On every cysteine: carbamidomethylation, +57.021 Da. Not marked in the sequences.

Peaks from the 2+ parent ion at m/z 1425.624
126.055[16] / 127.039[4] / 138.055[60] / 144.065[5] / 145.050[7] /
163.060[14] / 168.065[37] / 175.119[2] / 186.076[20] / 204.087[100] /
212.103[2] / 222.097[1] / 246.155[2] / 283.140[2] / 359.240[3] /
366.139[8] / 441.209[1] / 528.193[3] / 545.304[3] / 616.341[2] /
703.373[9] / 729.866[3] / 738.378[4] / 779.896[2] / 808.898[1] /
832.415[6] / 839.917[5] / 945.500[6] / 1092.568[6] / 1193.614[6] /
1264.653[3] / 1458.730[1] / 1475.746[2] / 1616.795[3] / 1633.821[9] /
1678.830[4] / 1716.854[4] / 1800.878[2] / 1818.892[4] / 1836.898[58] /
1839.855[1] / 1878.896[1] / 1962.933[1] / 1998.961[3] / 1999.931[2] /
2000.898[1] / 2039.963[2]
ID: ASPN[Glycan:HexNAc2Hex5]ATFLESAGEIAR
Conf.: 90%
Formula: C116H188N22O60; Calculated mass: 2849.2336 Da; Matched intensity: 82%; Cleavages seen: 12 of 15; Protein match: Glycosyl hydrolase, putative (AFUA_2G00680, Q4WIT8); Protein positions: 259-274; Residues the ladder does not order: A1-S2, P3-N4, G12-E13
Peak labels:
ox HexNAc	204.09
ox HexNAc fragment	138.06
Y1	1836.90
ox HexNAc-2H2O	168.07
ox HexNAc-H2O	186.08
Y0	1633.82
y_7	703.37
ox HexHexNAc	366.14
y_10	1092.57
y_9	945.50
y_8	832.42
y_11	1193.61
ox HexNAc fragment	144.07
y_14²⁺	738.38
y_14-NH3²⁺	729.87
ox Hex2HexNAc	528.19
y_5	545.30
y_3	359.24
y_12	1264.65
y_1	175.12
y_6	616.34
y_14	1475.75
int(PN)	212.10
Y2	2039.96
y_2	246.16
int(PNA)	283.14
b_5	441.21
y_14-NH3	1458.73

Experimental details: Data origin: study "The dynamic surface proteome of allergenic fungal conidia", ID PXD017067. The study profiles surface-exposed and secreted proteins of allergenic fungal conidia by trypsin shaving, comparing the Aspergillus fumigatus surface proteome across growth temperatures and germination stages, and extends the comparison to Alternaria alternata, Penicillium rubens and Cladosporium herbarum. Live conidia washed in ammonium bicarbonate, shaved with trypsin for 5 min, filtered and dried; secreted proteins purified by C4 SPE and digested. Nano-RSLC C18 reversed-phase, Q Exactive Plus/HF, positive mode, Top10 DDA with HCD. Proteins were digested with trypsin.